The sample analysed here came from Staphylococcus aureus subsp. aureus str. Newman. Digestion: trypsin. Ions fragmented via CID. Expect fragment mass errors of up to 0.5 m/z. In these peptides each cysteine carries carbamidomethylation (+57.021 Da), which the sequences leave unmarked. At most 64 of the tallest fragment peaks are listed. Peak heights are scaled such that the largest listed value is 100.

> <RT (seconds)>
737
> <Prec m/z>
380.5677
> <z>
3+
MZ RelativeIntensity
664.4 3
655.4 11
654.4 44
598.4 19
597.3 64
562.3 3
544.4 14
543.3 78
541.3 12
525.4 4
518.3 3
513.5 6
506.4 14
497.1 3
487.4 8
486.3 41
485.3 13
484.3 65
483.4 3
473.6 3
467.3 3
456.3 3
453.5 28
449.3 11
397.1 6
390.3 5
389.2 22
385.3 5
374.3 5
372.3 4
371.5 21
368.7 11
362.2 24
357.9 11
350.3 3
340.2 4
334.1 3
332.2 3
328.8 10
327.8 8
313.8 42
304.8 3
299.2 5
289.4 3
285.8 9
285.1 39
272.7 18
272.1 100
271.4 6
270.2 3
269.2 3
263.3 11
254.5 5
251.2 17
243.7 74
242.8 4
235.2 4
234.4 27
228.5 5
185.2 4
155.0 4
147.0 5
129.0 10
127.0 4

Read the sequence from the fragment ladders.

For the precursor at m/z 380.5677 in charge state 3+, the neutral mass is 1138.681 Da.

y ions in order from the C-terminus, measured from water plus a proton (19.018):
y1 147.0: +128.0 = K/Q
y3 332.2: +185.2 = tentatively A + N, or G + K/Q, order unknown
y4 389.2: +57.0 = G
y5 486.3: +97.1 = P
y6 543.3: +57.0 = G
Last y ion to whole peptide (MH+): 596.4 = an unresolved gap

b series read N-terminus first; origin at a proton (1.007):
b2 270.2: +269.2 = tentatively L/I + R, order unknown
b3 385.3: +115.1 = D
b4 484.3: +99.0 = V
b5 597.3: +113.0 = L/I
b6 654.4: +57.1 = G

Sequence with mass gaps: <gap 269.2>DVLGPG<gap 185.2>(K/Q). L is written for L/I.

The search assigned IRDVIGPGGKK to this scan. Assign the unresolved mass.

269.2 Da is IR, whose residues add up to 269.185.
185.2 Da is GK, whose residues add up to 185.116.
Calculated mass 1138.682 Da; observed 1138.681 Da.

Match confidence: confident
Fragment assignments:
* 147.0 = y1
* 332.2 = y3
* 389.2 = y4
* 486.3 = y5
* 243.7 = y5++
* 543.3 = y6
* 272.1 = y6++
* 328.8 = y7++
* 270.2 = b2
* 385.3 = b3
* 484.3 = b4
* 597.3 = b5
* 299.2 = b5++
* 654.4 = b6
* 327.8 = b6++
* 390.3 = y4 isotope
* 485.3 = b4 isotope
* 487.4 = y5 isotope
* 544.4 = y6 isotope
* 598.4 = b5 isotope
* 655.4 = b6 isotope